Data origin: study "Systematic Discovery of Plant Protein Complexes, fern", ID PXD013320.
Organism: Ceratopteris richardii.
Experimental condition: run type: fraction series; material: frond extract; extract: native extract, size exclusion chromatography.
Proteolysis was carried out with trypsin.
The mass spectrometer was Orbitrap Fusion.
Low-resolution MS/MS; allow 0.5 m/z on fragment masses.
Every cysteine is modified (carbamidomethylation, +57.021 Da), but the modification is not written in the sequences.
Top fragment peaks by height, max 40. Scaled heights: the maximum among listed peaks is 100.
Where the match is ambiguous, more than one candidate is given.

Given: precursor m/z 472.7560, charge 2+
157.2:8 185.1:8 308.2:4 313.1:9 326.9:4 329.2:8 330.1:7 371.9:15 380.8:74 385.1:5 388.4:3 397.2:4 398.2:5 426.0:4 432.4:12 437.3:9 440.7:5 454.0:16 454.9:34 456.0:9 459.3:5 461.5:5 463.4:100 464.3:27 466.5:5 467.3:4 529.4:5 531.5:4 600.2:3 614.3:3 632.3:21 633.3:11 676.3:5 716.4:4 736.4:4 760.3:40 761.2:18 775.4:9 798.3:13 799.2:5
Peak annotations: 432.4 is y4; 632.3 is y6; 760.3 is y7; 380.8 is y7^2; 437.3 is y8^2; 185.1 is b2; 313.1 is b3; 798.3 is b8; 614.3 is y6-H2O; 371.9 is y7-H2O^2; 157.2 is a2; 463.4 is precursor-H2O^2; 633.3 is y6 isotope; 761.2 is y7 isotope; 799.2 is b8 isotope
Best hit: AIQEADAVK - strong
Mods: none; Formula: C40H69N11O15; Calculated mass: 943.4975 Da; Matched intensity: 65%; Protein match: NmrA-like domain-containing protein (KP509_02G102700, A0A8T2V979); Protein positions: 99-107; Taxon: Ceratopteris richardii; Neutral mass: 943.497 Da; Residues whose order the peaks leave open: E4-A5, D6-V8